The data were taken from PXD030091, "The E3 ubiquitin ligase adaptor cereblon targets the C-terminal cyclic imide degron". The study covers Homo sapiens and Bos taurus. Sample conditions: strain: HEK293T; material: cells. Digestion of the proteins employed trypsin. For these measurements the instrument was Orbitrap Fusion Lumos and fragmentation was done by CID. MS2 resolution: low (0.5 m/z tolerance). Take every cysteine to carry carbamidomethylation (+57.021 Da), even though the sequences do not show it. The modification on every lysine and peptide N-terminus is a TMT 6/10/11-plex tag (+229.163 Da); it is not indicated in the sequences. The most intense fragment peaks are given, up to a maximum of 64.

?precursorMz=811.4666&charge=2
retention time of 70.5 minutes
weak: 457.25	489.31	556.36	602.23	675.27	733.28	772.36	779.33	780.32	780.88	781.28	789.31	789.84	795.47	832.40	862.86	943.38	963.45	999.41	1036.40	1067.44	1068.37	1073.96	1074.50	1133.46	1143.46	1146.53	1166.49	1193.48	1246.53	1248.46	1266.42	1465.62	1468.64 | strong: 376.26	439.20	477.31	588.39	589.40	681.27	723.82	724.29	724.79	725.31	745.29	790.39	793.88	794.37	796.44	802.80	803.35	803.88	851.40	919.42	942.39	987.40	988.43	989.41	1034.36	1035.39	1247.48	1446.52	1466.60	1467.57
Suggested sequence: SLTQMEDVLK, secure
Modifications: only the fixed ones; Chemical formula: C65[13C]8H126N14[15N]2O22S; Monoisotopic mass: 1620.9162 Da; Source protein: Protein Mis18-alpha (MIS18A, Q9NYP9); Order not shown by the fragments: S1-Q4
Peak identities: [(376.26, "y1"), (489.31, "y2"), (588.39, "y3"), (832.40, "y5"), (963.45, "y6"), (790.39, "b5"), (919.42, "b6"), (1034.36, "b7"), (1133.46, "b8"), (1246.53, "b9"), (1074.50, "y7-NH3"), (772.36, "b5-H2O"), (589.40, "y3 M+1")]